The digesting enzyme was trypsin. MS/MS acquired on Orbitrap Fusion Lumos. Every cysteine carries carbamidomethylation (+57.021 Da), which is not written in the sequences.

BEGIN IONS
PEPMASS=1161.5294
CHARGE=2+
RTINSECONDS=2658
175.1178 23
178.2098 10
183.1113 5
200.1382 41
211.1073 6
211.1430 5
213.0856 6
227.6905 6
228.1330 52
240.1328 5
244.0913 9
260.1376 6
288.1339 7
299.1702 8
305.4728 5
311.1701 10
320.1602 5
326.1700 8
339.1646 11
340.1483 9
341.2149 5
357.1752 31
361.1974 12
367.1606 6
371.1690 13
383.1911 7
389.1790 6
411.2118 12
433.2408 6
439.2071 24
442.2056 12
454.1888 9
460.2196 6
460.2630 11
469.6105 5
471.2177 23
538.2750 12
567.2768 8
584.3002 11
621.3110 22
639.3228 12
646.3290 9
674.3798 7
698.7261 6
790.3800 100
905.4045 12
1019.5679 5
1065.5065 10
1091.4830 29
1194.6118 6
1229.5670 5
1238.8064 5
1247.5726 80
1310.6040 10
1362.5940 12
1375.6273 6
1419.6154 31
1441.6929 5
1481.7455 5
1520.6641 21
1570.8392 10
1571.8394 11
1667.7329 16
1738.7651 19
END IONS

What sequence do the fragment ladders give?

Taking the precursor at m/z 1161.5294 with its charge of 2+, we get a neutral mass of 2321.044 Da.

y ions read from the C-terminal end; the starting point is water plus a proton (19.018):
y1 175.1178: +156.1000 = R
y2 361.1974: +186.0796 = W
y3 460.2630: +99.0656 = V
y? 646.3290: +186.0660 = maybe W, or A + D, or E + G; order not shown
y? 790.3800: +144.0510 = maybe G + S; order not shown
y? 905.4045: +115.0245 = D
y? 1091.4830: +186.0785 = W
y? 1247.5726: +156.0896 = maybe R, or G + V; order not shown
y? 1362.5940: +115.0214 = perhaps D
y? 1419.6154: +57.0214 = G
y? 1520.6641: +101.0487 = T
y? 1667.7329: +147.0688 = F
y? 1738.7651: +71.0322 = A
End of the y ladder to MH+: 583.29 = a gap, not read here

b series, reading in from the N-terminus, initial value a proton (1.007):
b2 228.1330: +227.1257 = maybe A + R, or L/I + N, or Q + V; order not shown
b3 357.1752: +129.0422 = E
b4 471.2177: +114.0425 = N
b5 584.3002: +113.0825 = L/I

These steps get as far as [gap 227.1257]ENLAFTG[gap 115.0214][gap 156.0896]WD[gap 144.0510][gap 186.0660]VWR, leaving the gaps open. L = Leu or Ile.

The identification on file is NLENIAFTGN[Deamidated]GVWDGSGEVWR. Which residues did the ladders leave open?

227.1257 Da is NL, whose residues add up to 227.127.
115.0214 Da is N[Deamidated], whose residues add up to 115.027.
156.0896 Da is GV, whose residues add up to 156.090.
144.0510 Da is GS, whose residues add up to 144.053.
186.0660 Da is GE, whose residues add up to 186.064.
Calculated mass 2321.071 Da; observed 2321.044 Da.

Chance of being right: 0.90
What each peak is: {"175.1178": "y1", "200.1382": "a2", "211.1073": "b2-NH3", "228.1330": "b2", "244.0913": "int EN", "299.1702": "int NIA", "320.1602": "int AFT", "339.1646": "b3-H2O", "340.1483": "b3-NH3", "357.1752": "b3", "361.1974": "y2", "433.2408": "int IAFT", "454.1888": "b4-NH3", "460.2630": "y3", "471.2177": "b4", "567.2768": "b5-NH3", "584.3002": "b5", "646.3290": "y5", "790.3800": "y7", "905.4045": "y8", "1091.4830": "y9", "1229.5670": "y11-H2O", "1247.5726": "y11", "1362.5940": "y12", "1419.6154": "y13", "1520.6641": "y14", "1667.7329": "y15", "1738.7651": "y16"}